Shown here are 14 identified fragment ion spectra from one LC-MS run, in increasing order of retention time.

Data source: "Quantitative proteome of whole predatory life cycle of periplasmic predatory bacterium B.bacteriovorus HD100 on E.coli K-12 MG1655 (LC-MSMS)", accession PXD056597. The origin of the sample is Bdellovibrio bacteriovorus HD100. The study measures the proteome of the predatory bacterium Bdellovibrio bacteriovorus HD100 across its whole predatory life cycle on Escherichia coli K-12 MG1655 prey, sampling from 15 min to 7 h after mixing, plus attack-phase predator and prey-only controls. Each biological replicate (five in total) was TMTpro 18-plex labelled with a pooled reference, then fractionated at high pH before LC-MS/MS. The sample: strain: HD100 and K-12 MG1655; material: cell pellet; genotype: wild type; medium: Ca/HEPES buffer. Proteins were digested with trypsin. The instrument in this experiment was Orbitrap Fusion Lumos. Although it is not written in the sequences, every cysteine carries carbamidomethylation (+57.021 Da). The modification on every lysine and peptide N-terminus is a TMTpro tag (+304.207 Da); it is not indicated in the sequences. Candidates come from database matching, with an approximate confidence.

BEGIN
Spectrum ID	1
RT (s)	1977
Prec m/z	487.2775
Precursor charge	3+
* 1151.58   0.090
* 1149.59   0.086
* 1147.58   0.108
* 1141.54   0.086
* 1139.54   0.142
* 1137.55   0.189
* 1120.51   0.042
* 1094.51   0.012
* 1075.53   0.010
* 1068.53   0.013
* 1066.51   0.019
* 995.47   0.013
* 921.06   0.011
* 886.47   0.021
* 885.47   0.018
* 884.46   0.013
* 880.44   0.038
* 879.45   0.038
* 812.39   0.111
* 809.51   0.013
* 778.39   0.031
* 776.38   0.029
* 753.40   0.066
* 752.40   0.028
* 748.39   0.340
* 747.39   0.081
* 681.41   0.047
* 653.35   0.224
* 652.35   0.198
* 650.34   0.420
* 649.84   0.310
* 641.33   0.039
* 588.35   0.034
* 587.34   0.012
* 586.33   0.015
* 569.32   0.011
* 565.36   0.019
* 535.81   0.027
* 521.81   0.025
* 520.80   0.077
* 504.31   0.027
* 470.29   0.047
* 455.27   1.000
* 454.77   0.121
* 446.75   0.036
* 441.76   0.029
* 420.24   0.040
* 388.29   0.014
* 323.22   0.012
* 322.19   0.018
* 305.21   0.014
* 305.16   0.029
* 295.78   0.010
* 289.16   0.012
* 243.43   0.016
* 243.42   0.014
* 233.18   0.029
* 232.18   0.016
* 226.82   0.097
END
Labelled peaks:
y3: 289.16
y7^2: 520.80
b1: 420.24
b3^2: 470.29
b4^2: 535.81
b5^2: 586.33
tag ion: 305.21
Likeliest peptide: DKSMTGGR
Est. probability: 0.90
Modifications: only the fixed ones
Explained intensity: 5%

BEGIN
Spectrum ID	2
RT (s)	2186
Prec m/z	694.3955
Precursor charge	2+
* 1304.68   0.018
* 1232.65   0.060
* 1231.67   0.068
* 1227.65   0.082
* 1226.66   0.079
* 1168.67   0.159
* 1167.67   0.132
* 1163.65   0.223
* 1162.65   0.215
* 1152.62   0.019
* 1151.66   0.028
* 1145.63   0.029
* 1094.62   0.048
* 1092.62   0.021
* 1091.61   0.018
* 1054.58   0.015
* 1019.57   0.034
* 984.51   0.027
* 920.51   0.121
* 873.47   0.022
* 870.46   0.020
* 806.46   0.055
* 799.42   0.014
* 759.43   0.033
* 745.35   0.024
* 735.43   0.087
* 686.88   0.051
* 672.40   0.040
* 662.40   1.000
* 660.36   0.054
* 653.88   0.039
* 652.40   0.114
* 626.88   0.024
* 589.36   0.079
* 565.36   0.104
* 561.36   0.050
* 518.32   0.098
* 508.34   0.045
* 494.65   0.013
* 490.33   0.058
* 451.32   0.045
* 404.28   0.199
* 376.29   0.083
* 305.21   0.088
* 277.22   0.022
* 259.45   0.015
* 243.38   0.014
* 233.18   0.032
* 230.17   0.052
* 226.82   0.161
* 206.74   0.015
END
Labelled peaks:
y1: 451.32
y2: 508.34
y3: 565.36
y4: 652.40
y5: 799.42
y6: 870.46
y7: 984.51
b1: 404.28
b2: 518.32
b3: 589.36
y5-CH4SO: 735.43
y6-CH4SO: 806.46
y7-CH4SO: 920.51
b4-CH4SO: 672.40
b5-CH4SO: 759.43
b7-CH4SO: 873.47
a1: 376.29
a2: 490.33
a3: 561.36
parent-CH4SO^2: 662.40
tag ion: 305.21
Likeliest peptide: VNAM[+15.9949]SGGK
Est. probability: 0.99
Modifications: oxidation on M4
Explained intensity: 58%

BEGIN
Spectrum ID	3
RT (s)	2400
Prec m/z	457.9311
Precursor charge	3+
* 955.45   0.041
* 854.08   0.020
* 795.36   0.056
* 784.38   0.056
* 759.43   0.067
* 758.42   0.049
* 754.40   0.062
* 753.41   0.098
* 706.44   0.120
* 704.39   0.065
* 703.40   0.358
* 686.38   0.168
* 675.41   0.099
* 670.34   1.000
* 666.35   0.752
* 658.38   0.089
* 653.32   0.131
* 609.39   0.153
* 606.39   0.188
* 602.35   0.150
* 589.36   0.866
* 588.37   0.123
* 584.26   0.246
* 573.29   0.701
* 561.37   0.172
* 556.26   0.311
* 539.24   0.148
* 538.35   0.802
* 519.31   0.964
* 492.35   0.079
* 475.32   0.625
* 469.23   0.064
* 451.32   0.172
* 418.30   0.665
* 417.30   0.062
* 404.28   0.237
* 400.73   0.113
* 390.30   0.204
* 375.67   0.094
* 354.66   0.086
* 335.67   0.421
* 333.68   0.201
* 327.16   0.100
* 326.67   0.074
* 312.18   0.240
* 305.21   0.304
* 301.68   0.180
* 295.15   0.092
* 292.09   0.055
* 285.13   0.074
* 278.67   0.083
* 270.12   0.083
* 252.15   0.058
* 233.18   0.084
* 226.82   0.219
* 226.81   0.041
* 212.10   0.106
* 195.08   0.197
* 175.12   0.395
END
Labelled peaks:
y1: 451.32
y2: 538.35
y3: 609.39
y4: 706.44
b1: 404.28
b2: 519.31
b3: 666.35
b3-CH4SO: 602.35
tag ion: 305.21
Likeliest peptide: VDM[+15.9949]PASK
Est. probability: 0.99
Modifications: oxidation on M3
Explained intensity: 27%
Likely co-fragmented peptide: LGNNPNFHR, charge 3, m/z 458.25; its peaks: y1 175.12, y2 312.18, b2 475.32, y4 573.29, b3 589.36, y5 670.34, b4 703.40, y6 784.38, y8 955.45

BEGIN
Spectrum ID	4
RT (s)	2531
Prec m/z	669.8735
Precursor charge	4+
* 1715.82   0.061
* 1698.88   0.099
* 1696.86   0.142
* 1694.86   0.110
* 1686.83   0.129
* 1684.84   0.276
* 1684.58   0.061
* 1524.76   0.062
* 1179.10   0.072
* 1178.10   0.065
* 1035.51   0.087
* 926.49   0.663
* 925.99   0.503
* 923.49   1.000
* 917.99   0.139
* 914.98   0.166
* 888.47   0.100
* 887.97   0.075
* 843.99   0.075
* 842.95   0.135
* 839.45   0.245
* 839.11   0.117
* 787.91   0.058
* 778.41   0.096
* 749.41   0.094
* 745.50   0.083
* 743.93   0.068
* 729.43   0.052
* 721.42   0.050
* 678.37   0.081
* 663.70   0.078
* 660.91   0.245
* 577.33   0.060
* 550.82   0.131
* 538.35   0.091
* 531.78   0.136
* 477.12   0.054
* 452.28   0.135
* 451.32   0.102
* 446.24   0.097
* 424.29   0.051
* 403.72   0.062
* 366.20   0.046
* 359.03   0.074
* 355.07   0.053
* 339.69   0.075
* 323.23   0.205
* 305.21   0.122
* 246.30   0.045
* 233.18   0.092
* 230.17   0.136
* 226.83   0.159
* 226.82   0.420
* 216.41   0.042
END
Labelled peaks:
y1: 451.32
y2: 538.35
y8^2: 743.93
b3: 577.33
b4: 678.37
b5: 749.41
a5: 721.42
tag ion: 305.21
Likeliest peptide: TGNTAGANAQSSNKDLSK
Est. probability: 0.90
Modifications: only the fixed ones
Explained intensity: 9%

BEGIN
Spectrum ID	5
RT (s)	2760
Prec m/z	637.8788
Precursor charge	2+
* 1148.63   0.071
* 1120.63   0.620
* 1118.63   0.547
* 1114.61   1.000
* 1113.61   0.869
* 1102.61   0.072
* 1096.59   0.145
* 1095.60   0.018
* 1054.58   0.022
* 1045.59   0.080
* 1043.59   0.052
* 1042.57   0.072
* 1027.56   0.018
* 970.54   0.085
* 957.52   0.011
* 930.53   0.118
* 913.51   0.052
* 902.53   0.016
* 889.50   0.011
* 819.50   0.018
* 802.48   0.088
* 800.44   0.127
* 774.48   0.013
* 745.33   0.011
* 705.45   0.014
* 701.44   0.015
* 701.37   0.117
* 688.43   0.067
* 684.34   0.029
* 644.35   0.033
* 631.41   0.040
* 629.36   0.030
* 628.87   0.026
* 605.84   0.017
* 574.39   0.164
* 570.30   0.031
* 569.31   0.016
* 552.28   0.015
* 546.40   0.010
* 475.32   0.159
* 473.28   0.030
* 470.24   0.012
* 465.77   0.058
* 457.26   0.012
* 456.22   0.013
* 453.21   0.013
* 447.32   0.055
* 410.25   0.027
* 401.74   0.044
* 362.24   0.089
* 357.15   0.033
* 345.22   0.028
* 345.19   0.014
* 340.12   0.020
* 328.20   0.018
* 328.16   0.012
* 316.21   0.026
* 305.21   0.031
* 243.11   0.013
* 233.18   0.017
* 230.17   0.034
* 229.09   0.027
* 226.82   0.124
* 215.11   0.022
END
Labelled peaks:
y3: 345.22
y4: 473.28
y6: 644.35
y7: 701.37
y8: 800.44
y9: 913.51
b1: 362.24
b2: 475.32
b3: 574.39
b4: 631.41
b5: 688.43
b6: 802.48
b7: 930.53
y2-NH3: 215.11
y3-NH3: 328.20
y5-NH3: 570.30
y7-NH3: 684.34
a2: 447.32
a3: 546.40
a7: 902.53
parent-H2O^2: 628.87
parent-NH3^2: 629.36
int GGN: 229.09
int VGGN: 328.16
int GGNQ: 357.15
tag ion: 305.21
Likeliest peptide: GIVGGNQIGR
Est. probability: 0.99
Modifications: only the fixed ones
Explained intensity: 25%

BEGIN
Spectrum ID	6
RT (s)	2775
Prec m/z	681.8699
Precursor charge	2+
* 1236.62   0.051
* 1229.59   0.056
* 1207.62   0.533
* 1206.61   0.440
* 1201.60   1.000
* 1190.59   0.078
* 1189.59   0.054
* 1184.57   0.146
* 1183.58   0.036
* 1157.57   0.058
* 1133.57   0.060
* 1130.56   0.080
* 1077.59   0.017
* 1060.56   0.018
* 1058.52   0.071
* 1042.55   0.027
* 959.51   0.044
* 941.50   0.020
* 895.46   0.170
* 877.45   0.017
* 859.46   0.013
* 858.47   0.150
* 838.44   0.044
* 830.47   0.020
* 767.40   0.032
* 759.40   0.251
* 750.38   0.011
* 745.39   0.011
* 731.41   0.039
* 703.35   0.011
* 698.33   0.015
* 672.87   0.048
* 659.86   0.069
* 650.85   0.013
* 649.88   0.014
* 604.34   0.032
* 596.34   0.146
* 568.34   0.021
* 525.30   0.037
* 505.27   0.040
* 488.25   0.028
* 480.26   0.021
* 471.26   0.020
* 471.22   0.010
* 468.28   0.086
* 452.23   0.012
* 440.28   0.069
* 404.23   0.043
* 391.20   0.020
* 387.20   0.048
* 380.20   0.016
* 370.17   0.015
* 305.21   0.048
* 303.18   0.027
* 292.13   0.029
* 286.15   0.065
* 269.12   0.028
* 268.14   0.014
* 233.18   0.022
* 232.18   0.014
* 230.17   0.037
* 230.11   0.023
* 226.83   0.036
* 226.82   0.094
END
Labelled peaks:
y2: 303.18
y3: 404.23
y4: 505.27
y5: 604.34
y6: 767.40
y7: 838.44
y8: 895.46
b1: 468.28
b2: 525.30
b3: 596.34
b4: 759.40
b5: 858.47
b6: 959.51
b7: 1060.56
y2-NH3: 286.15
y3-NH3: 387.20
y4-NH3: 488.25
y6-NH3: 750.38
y8-H2O: 877.45
b6-H2O: 941.50
b7-H2O: 1042.55
a1: 440.28
a3: 568.34
a4: 731.41
a5: 830.47
parent-H2O^2: 672.87
int GAY: 292.13
int GAYV: 391.20
tag ion: 305.21
Likeliest peptide: YGAYVTTQR
Est. probability: 0.99
Modifications: only the fixed ones
Explained intensity: 34%

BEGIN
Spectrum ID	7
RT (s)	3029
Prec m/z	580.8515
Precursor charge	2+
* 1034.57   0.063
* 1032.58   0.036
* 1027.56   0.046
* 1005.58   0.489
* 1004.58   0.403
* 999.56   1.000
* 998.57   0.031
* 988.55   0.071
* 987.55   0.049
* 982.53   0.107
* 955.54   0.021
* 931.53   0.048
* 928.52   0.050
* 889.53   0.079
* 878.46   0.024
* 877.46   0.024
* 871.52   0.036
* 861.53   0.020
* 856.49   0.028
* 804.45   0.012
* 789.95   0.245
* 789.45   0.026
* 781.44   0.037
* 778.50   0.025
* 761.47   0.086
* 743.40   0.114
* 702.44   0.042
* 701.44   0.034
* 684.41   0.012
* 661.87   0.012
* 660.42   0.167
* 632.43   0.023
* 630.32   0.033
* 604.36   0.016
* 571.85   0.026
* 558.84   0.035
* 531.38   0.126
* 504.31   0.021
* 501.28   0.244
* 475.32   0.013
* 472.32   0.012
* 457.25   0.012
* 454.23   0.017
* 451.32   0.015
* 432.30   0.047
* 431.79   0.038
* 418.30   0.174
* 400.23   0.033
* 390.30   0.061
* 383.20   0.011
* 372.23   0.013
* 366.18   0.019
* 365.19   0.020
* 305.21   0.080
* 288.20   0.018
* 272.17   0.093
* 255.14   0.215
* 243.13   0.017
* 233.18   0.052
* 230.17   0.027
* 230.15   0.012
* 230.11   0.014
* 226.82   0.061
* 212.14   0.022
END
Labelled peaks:
y2: 272.17
y3: 400.23
y4: 501.28
y5: 630.32
y6: 743.40
b1: 418.30
b2: 531.38
b3: 660.42
b4: 761.47
b5: 889.53
y2-NH3: 255.14
y3-NH3: 383.20
b5-H2O: 871.52
a1: 390.30
a3: 632.43
a5: 861.53
parent-H2O^2: 571.85
tag ion: 305.21
Likeliest peptide: ILETQPR
Est. probability: 0.99
Modifications: only the fixed ones
Explained intensity: 32%

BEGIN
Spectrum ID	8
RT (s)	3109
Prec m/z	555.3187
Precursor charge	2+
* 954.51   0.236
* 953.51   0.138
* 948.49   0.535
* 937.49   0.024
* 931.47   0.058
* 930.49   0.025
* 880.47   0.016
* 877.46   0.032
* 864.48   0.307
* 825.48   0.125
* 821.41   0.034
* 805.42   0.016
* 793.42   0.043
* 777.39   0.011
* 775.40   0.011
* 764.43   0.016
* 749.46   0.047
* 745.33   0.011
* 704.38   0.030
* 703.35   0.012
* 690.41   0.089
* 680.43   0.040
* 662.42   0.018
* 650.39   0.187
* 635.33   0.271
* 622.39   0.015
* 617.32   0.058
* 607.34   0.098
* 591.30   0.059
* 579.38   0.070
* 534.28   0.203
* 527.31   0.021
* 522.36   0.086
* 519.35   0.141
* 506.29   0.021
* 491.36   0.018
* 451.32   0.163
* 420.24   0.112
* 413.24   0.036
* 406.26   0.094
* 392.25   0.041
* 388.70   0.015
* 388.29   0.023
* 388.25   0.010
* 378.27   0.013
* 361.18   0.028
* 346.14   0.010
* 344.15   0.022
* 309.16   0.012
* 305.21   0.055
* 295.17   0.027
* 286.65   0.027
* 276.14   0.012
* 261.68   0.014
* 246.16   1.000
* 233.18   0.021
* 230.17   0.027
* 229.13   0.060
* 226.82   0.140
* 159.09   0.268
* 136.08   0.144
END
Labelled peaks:
y2: 246.16
y3: 361.18
y6: 704.38
b1: 406.26
b2: 519.35
b3: 650.39
b4: 749.46
b5: 864.48
y2-NH3: 229.13
y3-NH3: 344.15
a1: 378.27
a2: 491.36
a3: 622.39
int MVD: 346.14
tag ion: 305.21
Likeliest peptide: TLMVDAR
Est. probability: 0.98
Modifications: only the fixed ones
Explained intensity: 37%

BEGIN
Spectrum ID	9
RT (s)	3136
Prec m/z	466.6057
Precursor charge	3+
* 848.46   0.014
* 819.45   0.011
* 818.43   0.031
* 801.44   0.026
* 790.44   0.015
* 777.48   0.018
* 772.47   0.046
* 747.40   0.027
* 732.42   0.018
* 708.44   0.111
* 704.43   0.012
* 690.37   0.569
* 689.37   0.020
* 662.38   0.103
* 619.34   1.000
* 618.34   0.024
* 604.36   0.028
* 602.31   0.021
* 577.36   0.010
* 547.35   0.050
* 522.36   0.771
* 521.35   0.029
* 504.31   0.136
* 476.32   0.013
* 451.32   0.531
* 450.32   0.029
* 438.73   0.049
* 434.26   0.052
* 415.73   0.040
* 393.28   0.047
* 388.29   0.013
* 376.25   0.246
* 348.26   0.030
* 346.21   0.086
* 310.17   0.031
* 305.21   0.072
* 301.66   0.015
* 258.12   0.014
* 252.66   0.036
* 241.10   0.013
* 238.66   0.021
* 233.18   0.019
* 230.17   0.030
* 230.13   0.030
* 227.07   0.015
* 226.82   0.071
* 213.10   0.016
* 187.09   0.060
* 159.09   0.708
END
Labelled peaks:
y1: 451.32
y2: 522.36
y3: 708.44
b1: 376.25
b2: 504.31
b3: 619.34
b4: 690.37
y3-NH3^2: 346.21
b3-NH3: 602.31
a1: 348.26
a2: 476.32
a4: 662.38
int AW-CO: 230.13
int AW: 258.12
imm(W): 159.09
tag ion: 305.21
Likeliest peptide: AQDAWAK
Est. probability: 0.99
Modifications: only the fixed ones
Explained intensity: 83%

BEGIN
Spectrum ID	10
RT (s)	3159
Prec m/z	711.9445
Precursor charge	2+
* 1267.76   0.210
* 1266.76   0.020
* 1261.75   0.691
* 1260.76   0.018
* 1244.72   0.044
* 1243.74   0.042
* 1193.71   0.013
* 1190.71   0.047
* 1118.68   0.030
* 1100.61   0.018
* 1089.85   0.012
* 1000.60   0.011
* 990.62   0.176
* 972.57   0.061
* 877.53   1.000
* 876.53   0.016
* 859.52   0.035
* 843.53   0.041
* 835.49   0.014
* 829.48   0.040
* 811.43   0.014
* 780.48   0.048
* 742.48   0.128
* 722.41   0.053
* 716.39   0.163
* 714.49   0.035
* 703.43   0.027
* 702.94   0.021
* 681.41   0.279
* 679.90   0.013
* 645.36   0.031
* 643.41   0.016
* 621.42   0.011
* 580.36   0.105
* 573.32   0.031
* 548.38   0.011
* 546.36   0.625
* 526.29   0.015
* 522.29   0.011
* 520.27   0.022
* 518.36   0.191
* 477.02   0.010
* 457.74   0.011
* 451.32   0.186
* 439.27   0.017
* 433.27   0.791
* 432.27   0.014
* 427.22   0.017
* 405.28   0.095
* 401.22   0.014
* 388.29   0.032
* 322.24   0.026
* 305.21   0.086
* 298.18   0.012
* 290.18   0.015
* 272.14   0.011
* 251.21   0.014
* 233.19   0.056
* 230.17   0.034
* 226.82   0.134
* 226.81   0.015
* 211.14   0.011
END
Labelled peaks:
y1: 451.32
y2: 580.36
y3: 681.41
y4: 780.48
y5: 877.53
y5^2: 439.27
y6: 990.62
b1: 433.27
b2: 546.36
b3: 643.41
b4: 742.48
b5: 843.53
b6: 972.57
y5-H2O: 859.52
a1: 405.28
a2: 518.36
a4: 714.49
parent-H2O^2: 702.94
parent-NH3^2: 703.43
int IP: 211.14
int PVT: 298.18
int PVTE: 427.22
tag ion: 305.21
Likeliest peptide: QIPVTEK
Est. probability: 0.99
Modifications: only the fixed ones
Explained intensity: 67%

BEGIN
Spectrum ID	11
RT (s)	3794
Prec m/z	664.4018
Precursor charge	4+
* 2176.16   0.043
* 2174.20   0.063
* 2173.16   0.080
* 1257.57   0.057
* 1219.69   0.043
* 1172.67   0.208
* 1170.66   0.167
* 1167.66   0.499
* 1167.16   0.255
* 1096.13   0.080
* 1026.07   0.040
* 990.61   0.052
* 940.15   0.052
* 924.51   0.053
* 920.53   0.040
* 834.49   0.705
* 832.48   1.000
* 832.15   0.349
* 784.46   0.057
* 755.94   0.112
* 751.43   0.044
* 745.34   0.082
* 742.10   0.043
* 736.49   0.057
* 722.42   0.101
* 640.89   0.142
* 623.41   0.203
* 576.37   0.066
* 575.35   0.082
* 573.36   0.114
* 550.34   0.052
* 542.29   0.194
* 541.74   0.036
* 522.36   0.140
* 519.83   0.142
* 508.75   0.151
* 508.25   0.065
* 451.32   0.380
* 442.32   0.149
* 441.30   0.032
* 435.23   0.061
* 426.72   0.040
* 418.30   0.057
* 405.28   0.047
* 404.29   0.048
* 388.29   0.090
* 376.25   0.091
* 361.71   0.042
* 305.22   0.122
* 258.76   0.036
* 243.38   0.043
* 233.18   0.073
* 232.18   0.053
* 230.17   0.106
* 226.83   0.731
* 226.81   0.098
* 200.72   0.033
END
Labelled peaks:
y1: 451.32
y2^2: 442.32
b1: 376.25
b4^2: 519.83
b5^2: 576.37
b6^2: 640.89
b8^2: 755.94
tag ion: 305.22
Likeliest peptide: AKTELETEFNKK
Est. probability: 0.90
Modifications: only the fixed ones
Explained intensity: 15%
Likely co-fragmented peptide: VGNFM[+15.9949]DDSAITAK, charge 3, m/z 665.02; its peaks: y2 522.36, b3 575.35, y3 623.41, b4 722.42, y4 736.49

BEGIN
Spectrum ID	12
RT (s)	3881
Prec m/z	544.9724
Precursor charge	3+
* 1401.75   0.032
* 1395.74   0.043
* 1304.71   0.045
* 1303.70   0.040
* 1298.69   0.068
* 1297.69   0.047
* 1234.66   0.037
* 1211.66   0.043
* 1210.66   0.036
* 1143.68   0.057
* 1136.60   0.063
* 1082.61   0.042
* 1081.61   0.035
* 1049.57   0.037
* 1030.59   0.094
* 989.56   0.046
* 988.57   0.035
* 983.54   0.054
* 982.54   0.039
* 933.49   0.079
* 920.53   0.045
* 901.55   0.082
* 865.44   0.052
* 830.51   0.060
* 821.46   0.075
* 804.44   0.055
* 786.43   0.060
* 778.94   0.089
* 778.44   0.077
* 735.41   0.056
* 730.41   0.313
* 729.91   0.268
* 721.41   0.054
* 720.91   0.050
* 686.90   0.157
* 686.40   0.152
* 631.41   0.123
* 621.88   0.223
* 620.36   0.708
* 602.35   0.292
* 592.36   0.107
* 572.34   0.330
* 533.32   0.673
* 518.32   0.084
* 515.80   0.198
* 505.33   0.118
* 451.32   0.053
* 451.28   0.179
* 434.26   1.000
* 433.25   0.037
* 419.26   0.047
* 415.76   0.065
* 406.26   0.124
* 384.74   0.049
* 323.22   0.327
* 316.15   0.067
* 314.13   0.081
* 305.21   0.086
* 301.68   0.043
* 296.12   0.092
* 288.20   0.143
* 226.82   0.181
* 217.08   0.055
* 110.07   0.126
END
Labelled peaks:
y2: 288.20
y7: 865.44
b1: 419.26
b2: 518.32
b3: 631.41
b4^2: 384.74
imm(H): 110.07
tag ion: 305.21
Likeliest peptide: NVLHLEYGDIR
Est. probability: 0.90
Modifications: only the fixed ones
Explained intensity: 9%

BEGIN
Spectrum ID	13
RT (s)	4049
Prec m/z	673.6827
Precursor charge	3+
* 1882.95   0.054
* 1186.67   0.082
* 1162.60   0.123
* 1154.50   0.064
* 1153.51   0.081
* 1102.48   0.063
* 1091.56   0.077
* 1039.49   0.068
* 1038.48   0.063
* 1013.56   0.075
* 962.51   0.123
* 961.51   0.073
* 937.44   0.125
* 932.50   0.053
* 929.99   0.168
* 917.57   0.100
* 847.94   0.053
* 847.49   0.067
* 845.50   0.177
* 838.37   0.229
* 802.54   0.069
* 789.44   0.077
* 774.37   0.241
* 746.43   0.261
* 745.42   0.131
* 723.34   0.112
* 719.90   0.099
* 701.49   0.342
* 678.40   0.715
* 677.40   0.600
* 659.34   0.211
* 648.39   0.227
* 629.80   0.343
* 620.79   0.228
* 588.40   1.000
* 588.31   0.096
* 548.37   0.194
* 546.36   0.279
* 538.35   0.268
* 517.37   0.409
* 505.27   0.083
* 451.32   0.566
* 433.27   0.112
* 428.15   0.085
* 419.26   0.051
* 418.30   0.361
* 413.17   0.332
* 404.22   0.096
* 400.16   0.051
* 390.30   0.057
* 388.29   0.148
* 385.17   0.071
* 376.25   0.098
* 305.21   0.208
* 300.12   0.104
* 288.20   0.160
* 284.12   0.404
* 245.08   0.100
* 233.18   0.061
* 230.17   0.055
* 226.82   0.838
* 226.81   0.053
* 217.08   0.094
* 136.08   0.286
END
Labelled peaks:
y3: 404.22
y4: 505.27
y6: 723.34
y7: 838.37
y9: 1102.48
b1: 418.30
b2: 517.37
b3: 588.40
b4: 701.49
b5: 802.54
b6: 917.57
y5-CH4SO: 588.31
y7-CH4SO: 774.37
y8-CH4SO: 937.44
y9-CH4SO: 1038.48
y10-CH4SO: 1153.51
a1: 390.30
imm(Y): 136.08
tag ion: 305.21
y9-CH4SO+i: 1039.49
Likeliest peptide: IVAITDTYDAM[+15.9949]TTQR
Est. probability: 0.99
Modifications: oxidation on M11
Explained intensity: 33%

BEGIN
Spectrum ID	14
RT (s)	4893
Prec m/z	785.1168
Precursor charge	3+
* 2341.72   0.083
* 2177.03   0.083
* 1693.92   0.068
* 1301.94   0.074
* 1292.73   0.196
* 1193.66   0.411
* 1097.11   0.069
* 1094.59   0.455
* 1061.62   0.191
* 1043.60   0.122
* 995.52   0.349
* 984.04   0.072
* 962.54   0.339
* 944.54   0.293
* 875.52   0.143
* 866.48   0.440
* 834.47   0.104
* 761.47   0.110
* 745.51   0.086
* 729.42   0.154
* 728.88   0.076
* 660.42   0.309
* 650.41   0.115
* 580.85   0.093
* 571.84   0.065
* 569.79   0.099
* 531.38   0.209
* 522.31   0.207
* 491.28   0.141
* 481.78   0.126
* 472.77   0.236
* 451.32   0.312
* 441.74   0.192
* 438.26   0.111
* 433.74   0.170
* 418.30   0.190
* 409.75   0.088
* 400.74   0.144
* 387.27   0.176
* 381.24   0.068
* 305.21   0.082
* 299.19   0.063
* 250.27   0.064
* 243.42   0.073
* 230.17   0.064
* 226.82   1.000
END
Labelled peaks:
y3: 387.27
y6: 729.42
y7: 866.48
y7^2: 433.74
y8: 995.52
y9: 1094.59
y10: 1193.66
y11: 1292.73
y16: 1693.92
b1: 418.30
b2: 531.38
b3: 660.42
b4: 761.47
b6: 875.52
b7: 962.54
b8: 1061.62
b16^2: 984.04
b7-H2O: 944.54
b8-H2O: 1043.60
tag ion: 305.21
Likeliest peptide: LIETGGSVVVVEHNLDVIR
Est. probability: 0.99
Modifications: only the fixed ones
Explained intensity: 54%